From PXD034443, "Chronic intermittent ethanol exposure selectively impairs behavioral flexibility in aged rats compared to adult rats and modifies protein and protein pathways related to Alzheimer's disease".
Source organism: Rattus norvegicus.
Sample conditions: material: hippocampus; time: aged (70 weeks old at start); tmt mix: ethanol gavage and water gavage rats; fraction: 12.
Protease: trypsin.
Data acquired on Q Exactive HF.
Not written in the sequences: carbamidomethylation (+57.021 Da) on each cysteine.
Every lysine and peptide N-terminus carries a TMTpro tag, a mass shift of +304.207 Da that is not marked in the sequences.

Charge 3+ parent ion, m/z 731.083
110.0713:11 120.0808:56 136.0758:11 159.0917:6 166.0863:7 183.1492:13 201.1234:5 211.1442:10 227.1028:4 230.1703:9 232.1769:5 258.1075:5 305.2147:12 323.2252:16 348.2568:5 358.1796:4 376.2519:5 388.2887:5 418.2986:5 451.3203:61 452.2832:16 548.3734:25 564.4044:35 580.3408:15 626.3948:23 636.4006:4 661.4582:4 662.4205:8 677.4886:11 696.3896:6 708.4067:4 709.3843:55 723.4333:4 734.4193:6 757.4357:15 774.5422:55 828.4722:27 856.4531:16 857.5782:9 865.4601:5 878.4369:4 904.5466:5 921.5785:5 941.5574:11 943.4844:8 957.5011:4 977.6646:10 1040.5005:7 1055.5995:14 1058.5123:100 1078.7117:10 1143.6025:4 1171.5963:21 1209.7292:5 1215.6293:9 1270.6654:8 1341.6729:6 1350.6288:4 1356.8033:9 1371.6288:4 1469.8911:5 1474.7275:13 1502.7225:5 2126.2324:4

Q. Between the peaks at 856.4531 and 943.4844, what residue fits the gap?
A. The spacing of 87.0313 matches serine (S), whose residue mass is 87.0320.

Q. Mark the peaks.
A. 120.0808 = imm F | 183.1492 = internal-PL-CO | 211.1442 = internal-PL | 258.1075 = internal-QE | 305.2147 = whole tag | 358.1796 = internal-M[Oxidation]PL | 451.3203 = y1 | 452.2832 = b1 | 564.4044 = y2 | 580.3408 = b2 | 677.4886 = y3 | 709.3843 = b3 | 774.5422 = y4 | 856.4531 = b4 | 857.5782 = y5-CH4SO | 904.5466 = y5-NH3 | 921.5785 = y5 | 943.4844 = b5 | 1040.5005 = b6-H2O | 1058.5123 = b6 | 1143.6025 = a7 | 1171.5963 = b7 | 1270.6654 = b8

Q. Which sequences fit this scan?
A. FQEFSDIVM[Oxidation]PLIK
ID confidence: 0.99

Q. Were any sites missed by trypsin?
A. The peptide contains none.

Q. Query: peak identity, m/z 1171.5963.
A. The peak at m/z 1171.5963 is the ion b7, which here means the first 7 residues (FQEFSDI), charge 1+.